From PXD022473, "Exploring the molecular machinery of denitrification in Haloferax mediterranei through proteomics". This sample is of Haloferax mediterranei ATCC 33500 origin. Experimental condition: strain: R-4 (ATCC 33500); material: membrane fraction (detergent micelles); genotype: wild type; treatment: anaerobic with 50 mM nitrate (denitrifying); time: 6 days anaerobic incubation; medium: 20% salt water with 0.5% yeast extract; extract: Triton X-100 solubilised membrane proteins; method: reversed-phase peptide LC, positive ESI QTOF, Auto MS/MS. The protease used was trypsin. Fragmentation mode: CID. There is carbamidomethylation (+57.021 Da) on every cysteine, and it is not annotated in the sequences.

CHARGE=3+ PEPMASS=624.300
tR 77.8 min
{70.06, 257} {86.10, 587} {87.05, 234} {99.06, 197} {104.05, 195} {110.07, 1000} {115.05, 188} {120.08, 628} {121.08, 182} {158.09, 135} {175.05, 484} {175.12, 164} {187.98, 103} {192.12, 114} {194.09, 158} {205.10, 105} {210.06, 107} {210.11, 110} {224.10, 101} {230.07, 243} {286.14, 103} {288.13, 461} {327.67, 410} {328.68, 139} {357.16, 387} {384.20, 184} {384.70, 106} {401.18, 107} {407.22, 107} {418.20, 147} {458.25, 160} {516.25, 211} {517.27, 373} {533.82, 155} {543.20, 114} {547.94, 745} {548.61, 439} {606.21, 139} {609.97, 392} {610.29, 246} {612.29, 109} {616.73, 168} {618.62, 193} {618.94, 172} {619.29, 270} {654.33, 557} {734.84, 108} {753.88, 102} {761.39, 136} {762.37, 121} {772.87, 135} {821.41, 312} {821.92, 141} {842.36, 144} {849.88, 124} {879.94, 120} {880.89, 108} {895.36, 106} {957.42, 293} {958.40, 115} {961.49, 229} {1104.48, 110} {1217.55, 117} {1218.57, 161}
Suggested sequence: (+43.01)-ADPDRPFDFLHVNER
ID confidence: more likely than not, 75%
Neutral mass: 1869.878 Da
Peak annotations: {"110.07": "Imm-H", "547.94": "y(13)³⁺", "120.08": "Imm-F", "86.10": "Imm-L/I", "654.33": "y(5)", "327.67": "y(5)²⁺", "517.27": "y(4)", "821.41": "y(13)²⁺", "957.42": "b(8)", "70.06": "Imm-P", "230.07": "b(2)", "516.25": "internal DRPF", "618.62": "precursor-NH3³⁺", "115.05": "b(1)", "175.12": "y(1)", "418.20": "y(3)", "842.36": "b(7)", "772.87": "y(12)²⁺", "158.09": "y(1)-NH3", "1217.55": "b(10)", "1104.48": "b(9)", "401.18": "y(3)-NH3"}